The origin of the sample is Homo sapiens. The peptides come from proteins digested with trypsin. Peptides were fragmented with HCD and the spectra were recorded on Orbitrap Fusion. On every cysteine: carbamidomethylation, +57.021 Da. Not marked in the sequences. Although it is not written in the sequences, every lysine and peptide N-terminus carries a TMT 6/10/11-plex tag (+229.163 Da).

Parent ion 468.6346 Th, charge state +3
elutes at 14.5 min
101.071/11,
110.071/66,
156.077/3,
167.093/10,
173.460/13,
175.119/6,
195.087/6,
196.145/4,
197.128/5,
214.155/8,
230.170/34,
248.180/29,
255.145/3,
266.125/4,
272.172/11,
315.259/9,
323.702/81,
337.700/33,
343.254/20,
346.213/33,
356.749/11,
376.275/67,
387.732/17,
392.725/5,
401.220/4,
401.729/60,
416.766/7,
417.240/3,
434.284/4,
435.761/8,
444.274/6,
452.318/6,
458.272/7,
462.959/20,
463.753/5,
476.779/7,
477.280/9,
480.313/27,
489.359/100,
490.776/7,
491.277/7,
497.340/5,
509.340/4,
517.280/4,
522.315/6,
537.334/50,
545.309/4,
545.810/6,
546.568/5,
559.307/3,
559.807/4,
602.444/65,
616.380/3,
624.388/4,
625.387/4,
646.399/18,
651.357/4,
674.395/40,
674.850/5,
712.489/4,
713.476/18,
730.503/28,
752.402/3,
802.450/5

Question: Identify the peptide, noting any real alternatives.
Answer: LHGHQILK (confident, 99%)

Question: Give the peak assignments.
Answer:
| m/z | ion |
|---|---|
| 489.36 | y(2) |
| 376.28 | y(1) |
| 110.07 | immonium H |
| 602.44 | y(3) |
| 401.73 | b(5)^2+ |
| 537.33 | b(3) |
| 674.40 | b(4) |
| 230.17 | whole tag |
| 337.70 | b(4)^2+ |
| 730.50 | y(4) |
| 480.31 | b(2) |
| 343.25 | b(1) |
| 462.96 | precursor-17^3+ |
| 646.40 | a(4) |
| 713.48 | y(4)-17 |
| 101.07 | immonium Q |
| 167.09 | internal-HG-28 |
| 315.26 | a(1) |
| 458.27 | b(6)^2+ |
| 195.09 | internal-HG |
| 452.32 | a(2) |
| 802.45 | b(5) |
| 392.73 | b(5)-18^2+ |
| 434.28 | y(5)^2+ |
| 266.13 | internal-HQ |
| 712.49 | y(4)-18 |
| 509.34 | a(3) |

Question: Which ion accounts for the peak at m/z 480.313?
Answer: m/z 480.313 is identified as b(2), representing the first 2 residues (LH), charge 1+.

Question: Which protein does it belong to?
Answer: Nuclear pore membrane glycoprotein 210-like (NUP210L, Q5VU65), residues 850 to 857.

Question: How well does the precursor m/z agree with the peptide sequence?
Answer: The error is +0.4 ppm, given a calculated m/z of 468.6344.

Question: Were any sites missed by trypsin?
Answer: No, none.